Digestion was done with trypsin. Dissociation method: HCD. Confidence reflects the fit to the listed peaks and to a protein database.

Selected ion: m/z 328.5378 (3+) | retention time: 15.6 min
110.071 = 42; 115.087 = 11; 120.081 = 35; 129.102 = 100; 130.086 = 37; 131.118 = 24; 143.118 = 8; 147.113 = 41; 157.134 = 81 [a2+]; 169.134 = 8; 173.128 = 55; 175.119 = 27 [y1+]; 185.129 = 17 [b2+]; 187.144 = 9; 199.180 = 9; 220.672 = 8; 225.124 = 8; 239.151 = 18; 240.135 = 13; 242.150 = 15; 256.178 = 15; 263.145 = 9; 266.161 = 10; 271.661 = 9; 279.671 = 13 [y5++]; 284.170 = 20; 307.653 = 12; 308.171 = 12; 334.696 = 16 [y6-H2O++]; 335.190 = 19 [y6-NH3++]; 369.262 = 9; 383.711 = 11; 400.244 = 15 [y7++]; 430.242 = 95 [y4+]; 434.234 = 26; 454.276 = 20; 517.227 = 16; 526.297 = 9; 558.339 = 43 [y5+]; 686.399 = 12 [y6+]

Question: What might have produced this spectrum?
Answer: ALLQKPSAR [99%]

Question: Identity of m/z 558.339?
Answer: The peak at m/z 558.339 comes from y5+, that is, the last 5 residues (KPSAR), charge 1+.

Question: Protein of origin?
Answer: Metabotropic glutamate receptor 2 (GRM2, Q14416, Homo sapiens), residues 256 to 264 (shared; other genes: 1).

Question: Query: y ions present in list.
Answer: y1, y4, y5, y6 and y7.